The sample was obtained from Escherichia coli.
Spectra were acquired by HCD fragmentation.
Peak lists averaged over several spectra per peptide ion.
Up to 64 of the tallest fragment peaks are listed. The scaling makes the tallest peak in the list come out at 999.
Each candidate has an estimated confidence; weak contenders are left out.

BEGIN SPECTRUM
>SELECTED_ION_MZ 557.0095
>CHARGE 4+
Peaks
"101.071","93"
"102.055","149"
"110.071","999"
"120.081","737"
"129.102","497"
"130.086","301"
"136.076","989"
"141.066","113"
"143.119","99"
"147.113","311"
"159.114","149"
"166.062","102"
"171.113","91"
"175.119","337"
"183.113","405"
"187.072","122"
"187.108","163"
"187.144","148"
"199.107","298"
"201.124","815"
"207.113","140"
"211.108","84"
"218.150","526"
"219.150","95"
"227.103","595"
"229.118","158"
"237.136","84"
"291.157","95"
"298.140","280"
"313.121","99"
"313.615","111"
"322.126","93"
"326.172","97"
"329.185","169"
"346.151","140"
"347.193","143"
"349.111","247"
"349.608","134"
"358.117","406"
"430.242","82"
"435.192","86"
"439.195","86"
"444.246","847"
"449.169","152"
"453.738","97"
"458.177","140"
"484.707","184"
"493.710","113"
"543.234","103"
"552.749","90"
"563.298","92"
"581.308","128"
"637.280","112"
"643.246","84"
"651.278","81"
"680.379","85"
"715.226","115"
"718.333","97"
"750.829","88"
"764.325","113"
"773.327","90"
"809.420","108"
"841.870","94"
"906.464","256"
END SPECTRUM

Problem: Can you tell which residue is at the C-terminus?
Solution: Lysine, i.e. K.

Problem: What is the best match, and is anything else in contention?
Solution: EVADFDISVAAYPEVHPEAK with a potassium ion in place of a proton (+37.956 Da) (unlocalised) (very strong)

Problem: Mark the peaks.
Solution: 102.055 is a1 | 110.071 is immonium H | 120.081 is immonium F | 129.102 is y1-H2O | 130.086 is y1-NH3 | 136.076 is immonium Y | 143.119 is internal VA-CO | 147.113 is y1 | 159.114 is internal SV-CO | 171.113 is internal VA | 187.072 is internal AD | 187.108 is internal SV | 199.107 is internal PE-CO | 201.124 is a2 | 211.108 is b2-H2O | 218.150 is y2 | 219.150 is y2+i | 227.103 is internal PE | 229.118 is b2 | 237.136 is internal VH | 291.157 is y5^2 | 298.140 is internal PEA | 326.172 is internal PEV | 329.185 is y3-H2O | 347.193 is y3 | 444.246 is y4 | 453.738 is y8^2 | 552.749 is precursor-NH3^4 | 563.298 is y5-H2O | 581.308 is y5 | 680.379 is y6 | 715.226 is b6 | 809.420 is y7 | 906.464 is y8

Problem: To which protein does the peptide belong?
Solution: 5,10-methylenetetrahydrofolate reductase (metF, P0AEZ1), residues 141 to 160.

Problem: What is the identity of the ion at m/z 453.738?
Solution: m/z 453.738 is y8^2: the last 8 residues (PEVHPEAK), charge 2+.

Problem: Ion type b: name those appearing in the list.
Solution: b2 and b6.

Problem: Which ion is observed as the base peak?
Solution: m/z 110.071 is due to immonium H, that is, the immonium ion of histidine.